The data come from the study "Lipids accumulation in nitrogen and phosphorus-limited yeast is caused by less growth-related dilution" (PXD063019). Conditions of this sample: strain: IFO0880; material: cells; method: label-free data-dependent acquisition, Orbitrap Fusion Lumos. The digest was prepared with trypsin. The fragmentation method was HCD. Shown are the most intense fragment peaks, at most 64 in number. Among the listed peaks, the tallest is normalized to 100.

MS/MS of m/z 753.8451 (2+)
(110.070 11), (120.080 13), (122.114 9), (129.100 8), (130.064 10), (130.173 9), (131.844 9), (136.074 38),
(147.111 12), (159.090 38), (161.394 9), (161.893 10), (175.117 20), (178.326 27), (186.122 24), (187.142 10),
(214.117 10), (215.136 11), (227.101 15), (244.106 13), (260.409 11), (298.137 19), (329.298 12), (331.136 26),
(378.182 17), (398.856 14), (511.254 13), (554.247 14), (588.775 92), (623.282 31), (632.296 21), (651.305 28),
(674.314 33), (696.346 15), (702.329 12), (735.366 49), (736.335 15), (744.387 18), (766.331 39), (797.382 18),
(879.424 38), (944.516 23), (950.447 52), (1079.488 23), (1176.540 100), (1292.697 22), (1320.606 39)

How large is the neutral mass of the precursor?
The expression (m/z − 1.00728) × 2 evaluates to 1505.676 Da.

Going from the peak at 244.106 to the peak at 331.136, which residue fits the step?
The gap amounts to 87.030; the matching residue is serine (S) at residue mass 87.032.

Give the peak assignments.
175.117  y1+ +R
651.305  y5+
766.331  y6+ +D
879.424  y7+ +L
950.447  y8+ +A
1079.488  y9+ +E
1176.540  y10+ +P
588.775  y10++
632.296  y11++ +S
1320.606  y12+ +G
244.106  b2+ +WG
331.136  b3+ +S
623.282  y11-H2O++
227.101  internal PE
298.137  internal PEA
120.080  imm. F
159.090  imm. W

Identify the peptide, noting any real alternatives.
1. WGSPEALDAEFER - 99%

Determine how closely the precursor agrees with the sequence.
The calculated m/z equals 753.8466; accordingly, the error equals -2.0 ppm.

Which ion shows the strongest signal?
The ion observed at m/z 1176.540 is y10+. It represents the last 10 residues (PEALDAEFER), charge 1+.

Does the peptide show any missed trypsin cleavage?
No missed sites.